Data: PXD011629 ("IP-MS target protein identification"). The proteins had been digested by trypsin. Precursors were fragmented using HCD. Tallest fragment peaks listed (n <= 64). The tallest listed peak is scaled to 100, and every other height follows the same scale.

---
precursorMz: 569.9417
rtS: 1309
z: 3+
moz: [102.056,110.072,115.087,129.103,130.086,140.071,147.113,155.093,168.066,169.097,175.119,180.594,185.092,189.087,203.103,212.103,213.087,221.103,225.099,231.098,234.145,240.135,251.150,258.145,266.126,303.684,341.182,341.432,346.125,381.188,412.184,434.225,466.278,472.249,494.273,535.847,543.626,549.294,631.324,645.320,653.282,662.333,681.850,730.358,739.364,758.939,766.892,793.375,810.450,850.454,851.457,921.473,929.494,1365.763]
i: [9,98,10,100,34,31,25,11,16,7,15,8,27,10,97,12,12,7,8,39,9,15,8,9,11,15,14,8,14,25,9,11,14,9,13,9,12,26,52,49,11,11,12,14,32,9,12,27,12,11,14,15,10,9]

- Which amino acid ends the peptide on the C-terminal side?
  K (lysine).

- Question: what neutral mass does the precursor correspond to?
  By the relation M = (m/z − 1.00728) × 3, M is 1706.803 Da.

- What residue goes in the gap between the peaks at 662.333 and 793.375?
  The peaks are 131.042 apart, matching methionine (M) with residue mass 131.040.

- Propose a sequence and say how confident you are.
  {"TEDTPDKKMEVASEK": "very high"}

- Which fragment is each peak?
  {"102.056": "immonium E", "129.103": "y1-H2O", "130.086": "y1-NH3", "147.113": "y1", "203.103": "a2", "213.087": "b2-H2O", "231.098": "b2", "258.145": "y2-H2O", "341.182": "int PDK", "346.125": "b3", "434.225": "y4", "631.324": "y11^2+", "662.333": "y6", "681.850": "y12^2+", "730.358": "y13-H2O^2+", "739.364": "y13^2+", "793.375": "y7", "921.473": "y8"}

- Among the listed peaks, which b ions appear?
  b2 and b3.